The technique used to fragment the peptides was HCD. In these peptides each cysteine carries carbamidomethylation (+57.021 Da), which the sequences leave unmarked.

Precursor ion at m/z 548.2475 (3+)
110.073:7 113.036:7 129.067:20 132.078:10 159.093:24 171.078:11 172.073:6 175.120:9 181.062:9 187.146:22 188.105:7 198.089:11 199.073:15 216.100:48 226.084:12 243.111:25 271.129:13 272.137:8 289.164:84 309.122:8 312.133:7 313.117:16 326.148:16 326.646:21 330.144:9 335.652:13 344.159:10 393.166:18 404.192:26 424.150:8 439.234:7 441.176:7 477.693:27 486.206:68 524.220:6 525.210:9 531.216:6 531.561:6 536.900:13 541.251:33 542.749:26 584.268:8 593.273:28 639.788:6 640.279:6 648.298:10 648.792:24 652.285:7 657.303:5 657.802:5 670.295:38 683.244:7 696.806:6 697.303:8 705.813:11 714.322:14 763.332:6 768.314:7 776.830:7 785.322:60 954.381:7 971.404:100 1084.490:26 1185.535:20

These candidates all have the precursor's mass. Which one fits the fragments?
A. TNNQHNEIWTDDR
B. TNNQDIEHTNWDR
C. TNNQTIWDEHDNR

Candidate C, TNNQTIWDEHDNR. Tally of matched b and y ions: 7 for A, 7 for B and 19 for C.

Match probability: 0.99
Fragment assignments: y7 at 971.404; y2 at 289.164; y7^2 at 486.206; y6 at 785.322; b2 at 216.100; y5 at 670.295; y4 at 541.251; y9^2 at 593.273; y7-17^2 at 477.693; y8^2 at 542.749; y3 at 404.192; y8 at 1084.490; internal NQ at 243.111; imm(W) at 159.093; y10-17^2 at 648.792; y5-18^2 at 326.646; y9 at 1185.535; y6^2 at 393.166; internal NQT-18 at 326.148; b3-17 at 313.117; b2-17 at 199.073; y11^2 at 714.322; y4^2 at 271.129; y5^2 at 335.652; y11-17^2 at 705.813; b2-18 at 198.089; internal NQT at 344.159; y10-18^2 at 648.298; b3 at 330.144; y1 at 175.120; y2-17 at 272.137; y9-18^2 at 584.268; imm(H) at 110.073; b4-17 at 441.176; y5-18 at 652.285; a2 at 188.105; b3-18 at 312.133; y7-17 at 954.381; y4-17 at 524.220; y10^2+i at 657.802; y10^2 at 657.303